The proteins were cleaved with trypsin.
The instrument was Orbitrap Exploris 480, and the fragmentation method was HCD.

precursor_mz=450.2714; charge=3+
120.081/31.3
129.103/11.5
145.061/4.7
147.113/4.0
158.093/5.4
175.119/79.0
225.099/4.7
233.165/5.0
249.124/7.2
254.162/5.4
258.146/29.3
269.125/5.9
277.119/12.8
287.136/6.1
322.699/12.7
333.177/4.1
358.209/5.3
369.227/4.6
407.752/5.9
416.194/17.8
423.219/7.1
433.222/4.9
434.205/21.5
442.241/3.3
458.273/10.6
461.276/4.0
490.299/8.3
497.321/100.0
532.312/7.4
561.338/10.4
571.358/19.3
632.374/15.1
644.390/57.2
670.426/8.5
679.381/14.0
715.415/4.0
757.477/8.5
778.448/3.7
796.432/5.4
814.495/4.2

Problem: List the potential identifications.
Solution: TRTVLVFAKGEK
Confidence in the match: high, 99%

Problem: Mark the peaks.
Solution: 120.081 [Imm-F]; 129.103 [y(1)-18]; 147.113 [y(1)]; 258.146 [y(2)-18]; 333.177 [y(3)]; 458.273 [b(4)]; 461.276 [y(4)]; 532.312 [y(5)]; 571.358 [b(5)]; 670.426 [b(6)]; 679.381 [y(6)]; 778.448 [y(7)]
Probably mixed in: SGLFPRPK, 2+, precursor 451.27. Ions: 145.061 [b(2)]; 497.321 [y(4)]; 644.390 [y(5)]; 757.477 [y(6)]; 814.495 [y(7)]